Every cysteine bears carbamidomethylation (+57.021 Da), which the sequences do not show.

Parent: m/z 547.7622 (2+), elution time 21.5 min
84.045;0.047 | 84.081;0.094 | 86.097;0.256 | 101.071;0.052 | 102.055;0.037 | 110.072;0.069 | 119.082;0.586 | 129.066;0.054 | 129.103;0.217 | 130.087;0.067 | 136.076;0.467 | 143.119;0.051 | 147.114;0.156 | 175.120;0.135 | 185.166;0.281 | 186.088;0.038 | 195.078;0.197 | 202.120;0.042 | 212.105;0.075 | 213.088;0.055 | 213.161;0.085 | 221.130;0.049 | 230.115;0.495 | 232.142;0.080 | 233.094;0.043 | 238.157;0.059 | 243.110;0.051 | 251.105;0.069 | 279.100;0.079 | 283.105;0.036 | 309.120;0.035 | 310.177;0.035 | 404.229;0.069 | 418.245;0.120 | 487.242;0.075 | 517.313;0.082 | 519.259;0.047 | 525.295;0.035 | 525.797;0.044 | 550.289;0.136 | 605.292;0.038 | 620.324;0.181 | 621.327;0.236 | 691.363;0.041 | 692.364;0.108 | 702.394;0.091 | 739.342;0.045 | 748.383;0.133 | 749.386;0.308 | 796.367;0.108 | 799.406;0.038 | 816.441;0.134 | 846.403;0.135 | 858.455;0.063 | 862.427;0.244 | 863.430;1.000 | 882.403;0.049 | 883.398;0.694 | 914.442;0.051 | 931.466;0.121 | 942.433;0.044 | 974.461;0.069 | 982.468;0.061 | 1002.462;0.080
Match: YDNGQLTQR
P(correct): 0.90
PTMs: none
Molecular formula: C45H71N15O17
Calculated monoisotopic mass: 1093.5152 Da
Error: -4.9 ppm
Backbone bonds with an ion: 6 of 8
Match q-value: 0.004
Fragment ions: 84.05 immonium Q-NH3, 86.10 immonium L/I, 101.07 immonium Q, 136.08 immonium Y, 175.12 y1, 251.11 a2, 279.10 b2, 404.23 y3, 517.31 y4, 702.39 y6, 799.41 y7-NH3, 816.44 y7, 914.44 y8-NH3, 931.47 y8

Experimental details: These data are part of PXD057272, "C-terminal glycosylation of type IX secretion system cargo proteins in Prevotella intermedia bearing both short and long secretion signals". The biological source of the sample is Prevotella intermedia ATCC 25611 = DSM 20706. Experimental condition: strain: ATCC 25611; medium: brain-heart infusion and tryptic soy broth with hemin, vitamin K and cysteine; time: 24 h growth. Peptides were produced with trypsin as the protease. Which instrument? Orbitrap Fusion Lumos.